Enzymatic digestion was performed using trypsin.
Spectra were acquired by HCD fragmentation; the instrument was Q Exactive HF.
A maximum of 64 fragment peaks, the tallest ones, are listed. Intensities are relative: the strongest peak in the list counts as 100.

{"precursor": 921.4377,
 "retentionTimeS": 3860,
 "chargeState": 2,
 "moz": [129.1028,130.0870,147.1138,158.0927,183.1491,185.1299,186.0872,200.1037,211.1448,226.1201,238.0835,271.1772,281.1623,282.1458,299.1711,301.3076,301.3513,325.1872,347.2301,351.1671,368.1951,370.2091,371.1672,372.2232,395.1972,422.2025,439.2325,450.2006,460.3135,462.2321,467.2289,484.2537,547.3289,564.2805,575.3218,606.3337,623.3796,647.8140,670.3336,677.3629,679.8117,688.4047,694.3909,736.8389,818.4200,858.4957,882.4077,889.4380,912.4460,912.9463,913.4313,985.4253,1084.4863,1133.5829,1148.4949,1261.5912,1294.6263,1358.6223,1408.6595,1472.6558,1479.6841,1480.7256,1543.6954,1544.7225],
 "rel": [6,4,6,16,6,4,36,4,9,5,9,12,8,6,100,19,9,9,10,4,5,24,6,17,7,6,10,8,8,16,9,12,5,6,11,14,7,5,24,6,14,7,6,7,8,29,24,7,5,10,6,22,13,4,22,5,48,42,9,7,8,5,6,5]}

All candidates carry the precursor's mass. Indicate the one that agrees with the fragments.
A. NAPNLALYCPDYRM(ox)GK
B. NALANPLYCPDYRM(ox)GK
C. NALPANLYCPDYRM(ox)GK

NALANPLYCPDYRM(ox)GK, option B.

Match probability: 99%
Interpreted peaks: 129.1028 (y1-H2O) | 130.0870 (y1-NH3) | 147.1138 (y1) | 158.0927 (a2) | 183.1491 (int PL-CO) | 185.1299 (int AL) | 186.0872 (b2) | 211.1448 (int PL) | 271.1772 (a3) | 281.1623 (b3-H2O) | 282.1458 (b3-NH3) | 299.1711 (b3) | 325.1872 (int NPL) | 351.1671 (y3) | 370.2091 (b4) | 467.2289 (b5-NH3) | 484.2537 (b5) | 564.2805 (b6-NH3) | 606.3337 (y5-CH4SO) | 647.8140 (y11-CH4SO 2+) | 670.3336 (y5) | 677.3629 (b7-NH3) | 679.8117 (y11 2+) | 694.3909 (b7) | 736.8389 (y12 2+) | 818.4200 (y7-CH4SO) | 882.4077 (y7) | 889.4380 (precursor-CH4SO 2+) | 912.4460 (precursor-H2O 2+) | 912.9463 (precursor-H2O 2+ isotope) | 985.4253 (y8) | 1084.4863 (y9-CH4SO) | 1148.4949 (y9) | 1261.5912 (y10) | 1294.6263 (y11-CH4SO) | 1358.6223 (y11) | 1408.6595 (y12-CH4SO) | 1472.6558 (y12) | 1543.6954 (y13)